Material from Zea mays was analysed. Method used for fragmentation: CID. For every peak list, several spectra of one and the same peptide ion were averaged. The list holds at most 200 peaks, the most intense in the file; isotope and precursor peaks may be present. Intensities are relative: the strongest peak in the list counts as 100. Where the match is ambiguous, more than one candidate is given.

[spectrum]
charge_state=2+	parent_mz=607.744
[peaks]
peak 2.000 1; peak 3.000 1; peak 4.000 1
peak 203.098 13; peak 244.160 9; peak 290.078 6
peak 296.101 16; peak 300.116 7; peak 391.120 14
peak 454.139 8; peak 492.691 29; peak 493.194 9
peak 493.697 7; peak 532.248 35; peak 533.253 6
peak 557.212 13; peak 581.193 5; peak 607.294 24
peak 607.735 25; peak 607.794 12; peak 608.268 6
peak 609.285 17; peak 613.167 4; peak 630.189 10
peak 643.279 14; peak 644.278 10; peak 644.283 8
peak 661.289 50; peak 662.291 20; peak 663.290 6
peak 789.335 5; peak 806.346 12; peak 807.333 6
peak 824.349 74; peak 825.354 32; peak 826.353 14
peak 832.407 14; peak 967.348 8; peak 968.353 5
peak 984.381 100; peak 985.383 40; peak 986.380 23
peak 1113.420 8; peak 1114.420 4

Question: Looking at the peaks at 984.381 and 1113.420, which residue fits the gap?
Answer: Spacing 129.039 -> glutamate (E), residue mass 129.043.

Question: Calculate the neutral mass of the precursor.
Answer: 1213.473 Da, obtained as 2 × (m/z − 1.00728).

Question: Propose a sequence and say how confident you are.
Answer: TEC[+57.0215]YEC[+57.0215]QPK (99%)

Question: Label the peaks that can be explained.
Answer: y7 = 984.381, y6 = 824.349, y5 = 661.289, y7 M+1 = 985.383, y4 = 532.248, y6 M+1 = 825.354, y7(2+) = 492.691, precursor(2+) = 607.735, y7 M+2 = 986.380, y5 M+1 = 662.291, y6 M+2 = 826.353, b3 = 391.120, y5-H2O = 643.279, y8(2+) = 557.212, a2 = 203.098, y6-H2O = 806.346, y5-H2O M+1 = 644.278, y7(2+) M+1 = 493.194, y2 = 244.160, y7-NH3 = 967.348, y8 = 1113.420, y5-H2O M+1 = 644.283, y7(2+) M+2 = 493.697, y6-NH3 = 807.333, EC[+57.0215] internal = 290.078, y5 M+2 = 663.290, y4 M+1 = 533.253, y7-NH3 M+1 = 968.353, YEC[+57.0215]Q internal = 581.193, C[+57.0215]YEC[+57.0215] internal = 613.167, y8 M+1 = 1114.420

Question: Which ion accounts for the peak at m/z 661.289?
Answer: For m/z 661.289, the assignment is y5: the last 5 residues (ECQPK), charge 1+.

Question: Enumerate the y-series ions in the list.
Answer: y2, y4, y5, y6, y7 and y8.